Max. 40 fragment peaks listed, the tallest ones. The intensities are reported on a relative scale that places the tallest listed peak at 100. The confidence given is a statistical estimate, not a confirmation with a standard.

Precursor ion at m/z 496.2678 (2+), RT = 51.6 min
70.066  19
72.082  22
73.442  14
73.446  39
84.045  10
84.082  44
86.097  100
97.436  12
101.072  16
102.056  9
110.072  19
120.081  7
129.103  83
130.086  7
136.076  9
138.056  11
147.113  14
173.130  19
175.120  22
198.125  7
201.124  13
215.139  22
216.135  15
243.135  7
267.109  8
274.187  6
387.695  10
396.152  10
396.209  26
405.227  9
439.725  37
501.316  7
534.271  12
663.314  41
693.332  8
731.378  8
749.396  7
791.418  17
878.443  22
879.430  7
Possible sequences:
  ISKEEMVR [99%]
Matched intensity: 55% | Bond coverage: 7 of 7 | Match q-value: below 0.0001 | Neutral mass: 990.521 Da
Fragment ions:
| m/z | ion |
|---|---|
| 86.097 | L/I immonium |
| 84.082 | K-NH3 immonium |
| 663.314 | y5+ |
| 439.725 | y7++ |
| 396.209 | y6++ |
| 175.120 | y1+ |
| 72.082 | V immonium |
| 878.443 | y7+ |
| 173.130 | a2+ |
| 216.135 | internal SK |
| 201.124 | b2+ |
| 534.271 | y4+ |
| 387.695 | y6-NH3++ |
| 84.045 | E-H2O immonium |
| 405.227 | y3+ |
| 102.056 | E immonium |
| 198.125 | internal SK-H2O |
| 274.187 | y2+ |

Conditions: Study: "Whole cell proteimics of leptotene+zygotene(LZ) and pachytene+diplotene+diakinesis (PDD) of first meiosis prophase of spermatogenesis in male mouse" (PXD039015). Sample: Mus musculus. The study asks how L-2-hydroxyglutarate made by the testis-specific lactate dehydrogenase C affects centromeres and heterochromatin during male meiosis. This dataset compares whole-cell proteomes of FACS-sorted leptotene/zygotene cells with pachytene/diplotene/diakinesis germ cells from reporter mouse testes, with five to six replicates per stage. Peptides were produced with trypsin as the protease. MS/MS on Q Exactive Plus, fragmentation by HCD.